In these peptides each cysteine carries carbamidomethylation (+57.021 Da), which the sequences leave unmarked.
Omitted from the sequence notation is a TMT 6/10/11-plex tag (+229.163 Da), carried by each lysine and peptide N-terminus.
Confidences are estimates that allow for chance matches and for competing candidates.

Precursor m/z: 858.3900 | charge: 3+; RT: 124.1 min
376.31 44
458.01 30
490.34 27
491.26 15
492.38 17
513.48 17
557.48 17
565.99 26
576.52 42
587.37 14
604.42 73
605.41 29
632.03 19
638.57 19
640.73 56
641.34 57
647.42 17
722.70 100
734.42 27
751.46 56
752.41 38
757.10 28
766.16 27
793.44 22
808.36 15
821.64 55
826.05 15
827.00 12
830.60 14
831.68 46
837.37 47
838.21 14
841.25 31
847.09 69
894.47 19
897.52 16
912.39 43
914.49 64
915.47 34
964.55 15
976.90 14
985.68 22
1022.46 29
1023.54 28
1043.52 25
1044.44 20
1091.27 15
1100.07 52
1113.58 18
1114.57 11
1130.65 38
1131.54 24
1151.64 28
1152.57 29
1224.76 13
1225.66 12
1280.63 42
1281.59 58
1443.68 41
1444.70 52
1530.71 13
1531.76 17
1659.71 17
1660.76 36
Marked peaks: 376.31 -> y1 +K | 490.34 -> y2 +N | 604.42 -> y3 +N | 751.46 -> y4 +M[Oxidation] | 914.49 -> y5 +Y | 458.01 -> y5++ | 1043.52 -> y6 +E | 1130.65 -> y7 +S | 565.99 -> y7++ | 647.42 -> y8++ +Y | 793.44 -> b4 | 894.47 -> b5 +T | 1151.64 -> b7 +QE | 1280.63 -> b8 +E | 640.73 -> b8++ | 1443.68 -> b9 +Y | 722.70 -> b9++ | 1530.71 -> b10 +S | 766.16 -> b10++ | 1659.71 -> b11 +E | 830.60 -> b11++ | 985.68 -> b13++ +YM[Oxidation] | 587.37 -> y3-NH3 | 734.42 -> y4-NH3 | 897.52 -> y5-NH3 | 1113.58 -> y7-NH3 | 638.57 -> y8-H2O++ | 632.03 -> b8-H2O++ | 757.10 -> b10-H2O++ | 821.64 -> b11-H2O++ | 605.41 -> y3 13C | 915.47 -> y5 13C | 1044.44 -> y6 13C | 1114.57 -> y7-NH3 13C | 1131.54 -> y7 13C
Peptide call: WDFDTQEEYSEYM[Oxidation]NNK 99%
Mods: oxidation on M13; Backbone bonds with an ion: 11 of 15; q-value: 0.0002; Species: Homo sapiens; Precursor neutral mass: 2572.148 Da

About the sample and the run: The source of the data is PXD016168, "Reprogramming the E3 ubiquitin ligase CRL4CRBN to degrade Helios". The sample was sourced from Homo sapiens. Conditions of this sample: run type: fraction series; strain: Jurkat; material: cells; health: T-cell acute lymphoblastic leukemia cell line; time: 4 hours; tmt channels: vehicle (DMSO) x3, ALV1 1 µM, ALV2 1 µM; fraction: 15. Protein cleavage by trypsin. Precursors were fragmented using CID; instrument: Orbitrap Fusion Lumos. Fragment masses are of low resolution, good to about 0.5 m/z.